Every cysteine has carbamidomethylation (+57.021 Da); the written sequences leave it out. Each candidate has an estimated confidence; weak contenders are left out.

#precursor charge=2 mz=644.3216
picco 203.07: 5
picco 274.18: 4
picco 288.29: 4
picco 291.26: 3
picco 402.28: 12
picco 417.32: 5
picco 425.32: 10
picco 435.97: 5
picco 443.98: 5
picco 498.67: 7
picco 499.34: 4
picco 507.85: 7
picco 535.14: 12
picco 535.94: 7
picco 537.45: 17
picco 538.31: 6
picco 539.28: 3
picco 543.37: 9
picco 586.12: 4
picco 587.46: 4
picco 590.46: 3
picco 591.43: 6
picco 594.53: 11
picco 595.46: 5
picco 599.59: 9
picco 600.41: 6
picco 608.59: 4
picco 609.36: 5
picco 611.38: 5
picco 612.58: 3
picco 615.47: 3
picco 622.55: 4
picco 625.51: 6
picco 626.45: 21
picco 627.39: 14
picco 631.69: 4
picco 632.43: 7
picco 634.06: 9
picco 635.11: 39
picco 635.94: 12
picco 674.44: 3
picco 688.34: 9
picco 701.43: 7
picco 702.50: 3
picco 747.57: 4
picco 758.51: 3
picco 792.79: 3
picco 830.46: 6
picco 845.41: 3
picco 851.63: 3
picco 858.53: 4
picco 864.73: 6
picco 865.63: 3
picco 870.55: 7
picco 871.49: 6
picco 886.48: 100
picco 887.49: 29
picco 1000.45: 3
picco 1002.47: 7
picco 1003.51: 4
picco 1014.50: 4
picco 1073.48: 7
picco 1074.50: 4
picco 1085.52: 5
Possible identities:
1. AMAQPDSGLEIR | high
Modifications: none
Calculated mass: 1286.6289 Da
Share of listed intensity explained: 44%
Bonds covered: 9 of 11
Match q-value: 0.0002
Order taken from the database: A1-M2, I11-R12
Ions assigned: 203.07 (b2) | 274.18 (b3) | 288.29 (y2) | 402.28 (b4) | 417.32 (y3) | 499.34 (b5) | 543.37 (y10^2) | 587.46 (y5) | 635.11 (prec-H2O^2) | 674.44 (y6) | 701.43 (b7) | 702.50 (b7+i) | 758.51 (b8) | 886.48 (y8) | 887.49 (y8+i) | 1000.45 (b10) | 1014.50 (y9)

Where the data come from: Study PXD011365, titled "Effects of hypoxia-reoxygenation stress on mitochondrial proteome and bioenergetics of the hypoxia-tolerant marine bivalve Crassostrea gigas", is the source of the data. Derived from Magallana gigas. Gill mitochondria isolated; total proteins separated by 1D PAGE and in-gel trypsin digested (LTQ Orbitrap Classic), or phosphoproteins enriched with Pro-Q Diamond, short 1D PAGE cleanup, in-gel digestion, StageTips; C18 nanoLC, data-dependent CID MS/MS on LTQ Orbitrap Velos. Conditions of this sample: material: gill mitochondria; extract: phosphoprotein-enriched mitochondrial proteins. The protease used was trypsin. Fragmentation by CID. Fragment masses are of low resolution, good to about 0.5 m/z.